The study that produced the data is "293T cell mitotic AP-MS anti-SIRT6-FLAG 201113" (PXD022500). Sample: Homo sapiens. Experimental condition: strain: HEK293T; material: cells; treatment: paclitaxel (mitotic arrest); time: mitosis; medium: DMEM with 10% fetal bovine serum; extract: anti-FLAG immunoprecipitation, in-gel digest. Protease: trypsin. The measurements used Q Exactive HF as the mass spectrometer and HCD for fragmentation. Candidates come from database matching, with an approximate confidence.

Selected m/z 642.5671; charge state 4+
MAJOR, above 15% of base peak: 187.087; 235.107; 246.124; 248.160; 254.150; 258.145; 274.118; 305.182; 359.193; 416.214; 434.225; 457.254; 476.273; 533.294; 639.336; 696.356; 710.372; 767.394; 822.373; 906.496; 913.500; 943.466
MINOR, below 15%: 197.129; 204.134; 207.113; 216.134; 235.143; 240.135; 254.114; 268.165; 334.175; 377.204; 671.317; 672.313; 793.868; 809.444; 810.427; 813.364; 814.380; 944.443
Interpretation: SWASLFH[Carbamidomethyl]DSKPSSSSPVAYVETK
Match confidence: doubtful
Lower-ranked matches: SWASLFHDSK[Carbamidomethyl]PSSSSPVAYVETK - doubtful; SWASLFHD[Carbamidomethyl]SKPSSSSPVAYVETK - doubtful
The site of the modification is ambiguous.
Observed mass: 2566.239 Da
Ion assignments, taking the likeliest candidate:
internal PV	197.129
internal AY-28	207.113
internal SK	216.134
internal AY	235.107
a(2)	246.124
y(2)	248.160
internal PVA	268.165
b(2)	274.118
internal VAY	334.175
y(3)-18	359.193
y(3)	377.204
y(4)	476.273
y(5)	639.336
y(6)	710.372
y(7)	809.444
b(15)-18(2+)	822.373
y(8)	906.496